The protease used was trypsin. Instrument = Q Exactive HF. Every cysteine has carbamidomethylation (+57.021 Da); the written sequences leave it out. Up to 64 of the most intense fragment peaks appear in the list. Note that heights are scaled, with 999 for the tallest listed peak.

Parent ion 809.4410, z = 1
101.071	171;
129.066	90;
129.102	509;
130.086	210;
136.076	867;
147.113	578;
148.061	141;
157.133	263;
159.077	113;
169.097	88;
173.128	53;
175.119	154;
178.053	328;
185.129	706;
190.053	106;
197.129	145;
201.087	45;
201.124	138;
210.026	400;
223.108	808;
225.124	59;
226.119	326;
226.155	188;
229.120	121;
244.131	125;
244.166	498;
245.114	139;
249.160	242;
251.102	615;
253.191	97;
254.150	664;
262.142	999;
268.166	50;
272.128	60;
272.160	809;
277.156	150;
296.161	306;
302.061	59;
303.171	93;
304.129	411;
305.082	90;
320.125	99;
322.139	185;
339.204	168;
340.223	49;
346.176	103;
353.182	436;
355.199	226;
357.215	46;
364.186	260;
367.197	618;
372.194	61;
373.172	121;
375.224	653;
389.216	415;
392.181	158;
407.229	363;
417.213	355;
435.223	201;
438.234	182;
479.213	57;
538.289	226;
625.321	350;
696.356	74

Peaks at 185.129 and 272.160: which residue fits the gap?
The gap equals 87.031 and corresponds to serine (S), which has a residue mass of 87.032.

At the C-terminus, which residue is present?
Lysine, K.

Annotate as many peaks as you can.
m/z 147.113: y1 +K
m/z 262.142: y2 +D
m/z 375.224: y3 +L
m/z 538.289: y4 +Y
m/z 625.321: y5 +S
m/z 696.356: y6 +A
m/z 185.129: b2 +LA
m/z 272.160: b3 +S
m/z 435.223: b4 +Y
m/z 129.102: y1-18
m/z 244.131: y2-18
m/z 357.215: y3-18
m/z 417.213: b4-18
m/z 157.133: a2
m/z 244.166: a3
m/z 407.229: a4
m/z 304.129: int. ASY-18
m/z 322.139: int. ASY
m/z 346.176: int. SYL-18
m/z 364.186: int. SYL
m/z 392.181: int. YLD
m/z 479.213: int. SYLD
m/z 136.076: immonium Y

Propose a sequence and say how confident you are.
LASYLDK
Assignment confidence: 0.99

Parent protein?
Keratin, type I cytoskeletal 15 (Krt15, Q61414), residues 109 to 115; it is shared, with other genes numbering 9.